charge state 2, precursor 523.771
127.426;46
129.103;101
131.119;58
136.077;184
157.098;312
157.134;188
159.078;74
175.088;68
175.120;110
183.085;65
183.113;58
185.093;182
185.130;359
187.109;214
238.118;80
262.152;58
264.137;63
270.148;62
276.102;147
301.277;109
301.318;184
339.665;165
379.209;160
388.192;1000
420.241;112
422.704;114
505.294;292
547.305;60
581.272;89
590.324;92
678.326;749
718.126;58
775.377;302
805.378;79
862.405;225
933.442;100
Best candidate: IASPPSDFGR [0.99]
Molecular formula: C46H71N13O15; Explained intensity: 65%; Source protein: Xylosyltransferase 1 (XYLT1, Q86Y38); Location: 727-736; Taxon: Homo sapiens; Precursor neutral mass: 1045.527 Da; Residues the ladder does not order: S6-D7, F8-G9
Fragment ions: 157.098 int. SP-CO; 157.134 a2; 159.078 int. AS; 175.120 y1; 185.093 int. SP; 185.130 b2; 339.665 y6++; 379.209 y3; 388.192 y7++; 422.704 y8-H2O++; 581.272 y5; 678.326 y6; 775.377 y7; 862.405 y8; 933.442 y9

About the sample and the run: The sample comes from Homo sapiens. The sample: material: explant culture medium; clinical group: normal (Collins grade 0-1); treatment: no treatment; time: pooled medium days 3-21; medium: low-glucose phenol red-free DMEM. Cleavage enzyme: trypsin. Instrument: Q Exactive HF-X; fragmentation: HCD.